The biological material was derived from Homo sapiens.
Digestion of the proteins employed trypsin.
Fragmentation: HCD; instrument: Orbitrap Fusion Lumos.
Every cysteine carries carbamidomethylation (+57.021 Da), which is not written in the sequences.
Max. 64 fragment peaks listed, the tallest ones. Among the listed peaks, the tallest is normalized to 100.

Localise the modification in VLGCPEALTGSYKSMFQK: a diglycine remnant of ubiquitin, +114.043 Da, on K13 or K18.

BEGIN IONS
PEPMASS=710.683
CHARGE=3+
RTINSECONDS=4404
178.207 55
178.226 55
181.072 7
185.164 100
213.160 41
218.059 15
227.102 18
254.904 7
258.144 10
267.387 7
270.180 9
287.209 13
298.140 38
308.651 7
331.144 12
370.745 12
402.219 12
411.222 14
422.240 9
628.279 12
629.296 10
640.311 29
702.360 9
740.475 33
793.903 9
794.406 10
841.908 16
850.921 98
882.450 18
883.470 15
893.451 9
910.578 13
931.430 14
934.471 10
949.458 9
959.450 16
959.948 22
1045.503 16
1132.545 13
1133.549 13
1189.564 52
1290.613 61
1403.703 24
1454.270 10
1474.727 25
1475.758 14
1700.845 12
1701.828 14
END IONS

Putting the modification on K13 matches y3 at 422.240 and y5 at 640.311; putting it on K18 does not. So it is K13: VLGCPEALTGSYK[GG]SMFQK.

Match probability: 99%
Fragment annotation:
* 185.164 = a2
* 213.160 = b2
* 218.059 = internal GC
* 227.102 = internal PE
* 258.144 = y2-NH3
* 270.180 = b3
* 298.140 = internal PEA
* 331.144 = internal LGC
* 411.222 = internal PEAL
* 422.240 = y3
* 640.311 = y5
* 702.360 = y11^2
* 841.908 = y14-H2O^2
* 850.921 = y14^2
* 882.450 = y6
* 959.450 = y16^2
* 959.948 = y16^2 isotope
* 1045.503 = y7
* 1132.545 = y8
* 1133.549 = y8 isotope
* 1189.564 = y9
* 1290.613 = y10
* 1403.703 = y11
* 1474.727 = y12
* 1700.845 = y14